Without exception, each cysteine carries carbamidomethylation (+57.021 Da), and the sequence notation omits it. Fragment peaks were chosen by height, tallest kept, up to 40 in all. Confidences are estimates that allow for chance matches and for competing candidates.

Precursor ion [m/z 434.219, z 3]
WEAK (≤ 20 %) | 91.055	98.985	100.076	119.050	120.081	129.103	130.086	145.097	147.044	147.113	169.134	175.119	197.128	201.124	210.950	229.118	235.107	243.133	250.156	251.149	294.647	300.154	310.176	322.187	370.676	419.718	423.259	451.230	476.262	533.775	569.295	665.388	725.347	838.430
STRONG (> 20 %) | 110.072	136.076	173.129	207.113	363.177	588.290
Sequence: YADLLHHEFR (0.99)
Formula: C60H85N17O16; Theoretical neutral mass: 1299.6360 Da; Precursor neutral mass: 1299.635 Da
Annotated peaks: Y immonium = 136.076 | y4 = 588.290 | H immonium = 110.072 | y5(2+) = 363.177 | a2 = 207.113 | y5 = 725.347 | y2 = 322.187 | int(DL-CO) = 201.124 | y1 = 175.119 | y9(2+) = 569.295 | int(ADL) = 300.154 | F immonium = 120.081 | y3 = 451.230 | y6(2+) = 419.718 | y8(2+) = 533.775 | y6 = 838.430 | y7(2+) = 476.262 | y4(2+) = 294.647 | int(DL) = 229.118 | int(LH) = 251.149 | b2 = 235.107

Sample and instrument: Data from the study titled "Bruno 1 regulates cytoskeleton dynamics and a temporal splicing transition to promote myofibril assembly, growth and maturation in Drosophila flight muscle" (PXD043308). The sample is from Drosophila melanogaster. Experimental condition: material: flight muscle. The digestion used trypsin. Instrument used: Q Exactive HF. Fragmentation used: HCD.